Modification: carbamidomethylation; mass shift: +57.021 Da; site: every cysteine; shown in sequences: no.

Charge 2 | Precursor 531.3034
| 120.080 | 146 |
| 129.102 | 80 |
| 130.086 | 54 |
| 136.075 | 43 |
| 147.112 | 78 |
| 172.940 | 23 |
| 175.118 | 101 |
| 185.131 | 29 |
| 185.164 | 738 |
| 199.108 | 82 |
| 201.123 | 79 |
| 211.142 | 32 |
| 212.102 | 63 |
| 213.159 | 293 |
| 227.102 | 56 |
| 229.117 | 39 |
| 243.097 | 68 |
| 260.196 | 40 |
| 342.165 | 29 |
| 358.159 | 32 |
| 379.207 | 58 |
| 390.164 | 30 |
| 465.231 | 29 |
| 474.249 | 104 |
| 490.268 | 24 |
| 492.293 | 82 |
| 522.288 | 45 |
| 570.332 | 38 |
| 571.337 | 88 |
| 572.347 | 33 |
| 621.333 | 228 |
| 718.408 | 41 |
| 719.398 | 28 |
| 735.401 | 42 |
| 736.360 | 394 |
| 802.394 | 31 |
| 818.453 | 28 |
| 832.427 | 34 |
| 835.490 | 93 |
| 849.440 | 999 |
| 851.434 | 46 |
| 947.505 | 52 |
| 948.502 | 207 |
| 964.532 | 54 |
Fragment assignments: 175.118 is y(1), 379.207 is y(3), 492.293 is y(4), 621.333 is y(5), 736.360 is y(6), 849.440 is y(7), 948.502 is y(8), 213.159 is b(2), 185.164 is a(2), 201.123 is internal-LD-CO, 229.117 is internal-LD, 358.159 is internal-LDE, 120.080 is imm. F
First choice: IVLDELGFR
Confidence in the match: confident
Mods: none
Molecular formula: C49H80N12O14
Theoretical neutral mass: 1060.5917 Da
Precursor mass error: +0.5 ppm
Intensity explained: 69%
Bond coverage: 7 of 8
Source protein: Zinc finger protein tra-4 (tra-4, Q20709)
Location: 159-167
Organism: Caenorhabditis elegans
Observed mass: 1060.592 Da

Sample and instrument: The material is from Caenorhabditis elegans. Sample conditions: material: embryos; treatment: heat stress (26 °C); extract: GFP-Trap immunoprecipitation. Protein cleavage by trypsin. Instrument: Orbitrap Exploris 480 (fragmentation by HCD).